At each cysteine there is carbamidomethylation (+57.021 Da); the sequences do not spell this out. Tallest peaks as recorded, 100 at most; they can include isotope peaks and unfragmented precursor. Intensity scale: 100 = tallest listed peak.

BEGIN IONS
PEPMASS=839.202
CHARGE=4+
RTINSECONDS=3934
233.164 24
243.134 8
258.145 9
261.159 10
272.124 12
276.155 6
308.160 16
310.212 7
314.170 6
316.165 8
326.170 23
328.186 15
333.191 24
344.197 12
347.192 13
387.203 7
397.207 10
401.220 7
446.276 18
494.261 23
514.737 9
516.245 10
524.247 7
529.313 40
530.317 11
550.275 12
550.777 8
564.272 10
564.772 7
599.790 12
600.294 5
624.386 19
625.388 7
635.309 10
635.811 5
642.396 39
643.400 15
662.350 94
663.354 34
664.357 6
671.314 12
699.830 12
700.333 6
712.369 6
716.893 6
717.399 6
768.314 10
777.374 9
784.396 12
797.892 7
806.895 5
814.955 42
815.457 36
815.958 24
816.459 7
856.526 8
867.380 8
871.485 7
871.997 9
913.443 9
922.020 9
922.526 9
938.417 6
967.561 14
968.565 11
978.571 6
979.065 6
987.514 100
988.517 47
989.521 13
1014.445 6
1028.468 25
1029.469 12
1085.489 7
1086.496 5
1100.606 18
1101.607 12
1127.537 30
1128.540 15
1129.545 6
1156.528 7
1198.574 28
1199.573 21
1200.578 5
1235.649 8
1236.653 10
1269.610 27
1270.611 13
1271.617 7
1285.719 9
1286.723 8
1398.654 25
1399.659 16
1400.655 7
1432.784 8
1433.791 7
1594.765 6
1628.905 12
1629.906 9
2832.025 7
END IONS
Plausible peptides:
#1 LFGESHIEDVAAELTLPVFGKIPLDPAFAEK | 0.99
Monoisotopic mass: 3352.7595 Da | Protein's organism: Roseburia intestinalis | Stretches of unproven order: L1-F2, G3-H6, P17-V18, G20-K21, P23-L24, P26-A27, E30-K31
Peak assignments:
- y2, 276.155
- y3, 347.192
- y4, 494.261
- y6, 662.350
- y7, 777.374
- y9, 987.514
- y10, 1100.606
- y12, 1285.719
- y13, 1432.784
- y13 2+, 716.893
- y15, 1628.905
- y15 2+, 814.955
- y17 2+, 922.020
- y18 2+, 978.571
- b2, 261.159
- b6, 671.314
- b7, 784.396
- b8, 913.443
- b9, 1028.468
- b9 2+, 514.737
- b10, 1127.537
- b10 2+, 564.272
- b11, 1198.574
- b11 2+, 599.790
- b12, 1269.610
- b12 2+, 635.309
- b13, 1398.654
- b13 2+, 699.830
- b15 2+, 806.895
- y2-H2O, 258.145
- b5-H2O, 516.245
- b15-H2O, 1594.765
- b15-H2O 2+, 797.892
- a2, 233.164
- internal IE, 243.134
- internal AAE, 272.124
- internal LPV, 310.212
- internal AEL, 314.170
- internal PAF, 316.165
- internal PLD, 326.170
- internal FGK, 333.191
- internal PVF, 344.197
- internal PAFA, 387.203
- internal LDPA, 397.207
- internal PVFG, 401.220
- internal FGKI, 446.276
- internal PVFGK, 529.313
- internal PVFGKI, 642.396
- internal PVFGK iso1, 530.317
- b10 2+ iso1, 564.772
- b11 2+ iso1, 600.294
- b12 2+ iso1, 635.811
- internal PVFGKI iso1, 643.400
- y6 iso1, 663.354
- y6 iso2, 664.357
- b13 2+ iso1, 700.333
- y13 2+ iso1, 717.399
- y15 2+ iso1, 815.457
- y15 2+ iso2, 815.958
- y15 2+ iso3, 816.459
- y17 2+ iso1, 922.526
- y18 2+ iso1, 979.065
- y9 iso1, 988.517
- y9 iso2, 989.521
- b9 iso1, 1029.469
- y10 iso1, 1101.607
- b10 iso1, 1128.540
- b10 iso2, 1129.545
- b11 iso1, 1199.573
- b11 iso2, 1200.578
- b12 iso1, 1270.611
- b12 iso2, 1271.617
- y12 iso1, 1286.723
- b13 iso1, 1399.659
- b13 iso2, 1400.655
- y13 iso1, 1433.791
- y15 iso1, 1629.906

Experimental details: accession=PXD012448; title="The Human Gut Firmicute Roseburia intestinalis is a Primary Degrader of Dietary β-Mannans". Sample organism: Roseburia intestinalis L1-82. Sample details: strain: L1-82; genome: PRJNA30005; medium: YCFA with 0.5% glucose; time: mid-exponential phase. Digestion of the proteins employed trypsin. Setup: Q Exactive, HCD.